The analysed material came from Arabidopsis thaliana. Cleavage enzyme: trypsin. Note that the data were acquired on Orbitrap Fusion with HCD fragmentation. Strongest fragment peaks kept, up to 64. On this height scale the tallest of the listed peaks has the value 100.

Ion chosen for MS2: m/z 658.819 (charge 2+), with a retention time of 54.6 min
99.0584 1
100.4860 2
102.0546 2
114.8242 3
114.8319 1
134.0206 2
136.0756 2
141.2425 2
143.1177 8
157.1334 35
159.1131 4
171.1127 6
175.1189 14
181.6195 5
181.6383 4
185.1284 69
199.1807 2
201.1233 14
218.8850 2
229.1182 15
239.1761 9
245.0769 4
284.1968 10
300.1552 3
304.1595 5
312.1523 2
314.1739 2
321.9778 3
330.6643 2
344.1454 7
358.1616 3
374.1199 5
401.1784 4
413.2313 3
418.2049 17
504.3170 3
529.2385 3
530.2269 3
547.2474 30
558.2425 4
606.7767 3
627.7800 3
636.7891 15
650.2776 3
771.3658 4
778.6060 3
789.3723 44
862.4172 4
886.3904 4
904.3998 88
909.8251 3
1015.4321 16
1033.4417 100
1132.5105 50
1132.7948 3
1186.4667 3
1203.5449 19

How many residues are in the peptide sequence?
A total of 11 residues.

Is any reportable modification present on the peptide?
No modification to report.

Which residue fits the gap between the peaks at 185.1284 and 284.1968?
Observed difference: 99.0684. Matching residue: valine (V). Residue mass: 99.0684.

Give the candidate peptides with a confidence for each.
LAVEDEIENER
Conf.: 0.99

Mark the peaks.
1033.4417 -> y8, 904.3998 -> y7, 185.1284 -> b2, 1132.5105 -> y9, 789.3723 -> y6, 157.1334 -> a2, 547.2474 -> y4, 1203.5449 -> y10, 418.2049 -> y3, 1015.4321 -> y8-H2O, 229.1182 -> int. VE, 201.1233 -> int. VE-CO, 175.1189 -> y1, 284.1968 -> b3, 143.1177 -> int. AV-CO, 344.1454 -> int. VED, 171.1127 -> int. AV, 304.1595 -> y2, 374.1199 -> int. EDE, 558.2425 -> y9-NH3²⁺, 245.0769 -> int. ED, 771.3658 -> y6-H2O, 401.1784 -> y3-NH3, 886.3904 -> y7-H2O, 300.1552 -> int. AVE, 529.2385 -> y4-H2O, 358.1616 -> int. DEI, 102.0546 -> immonium E

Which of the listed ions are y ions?
y1, y2, y3, y4, y6, y7, y8, y9 and y10.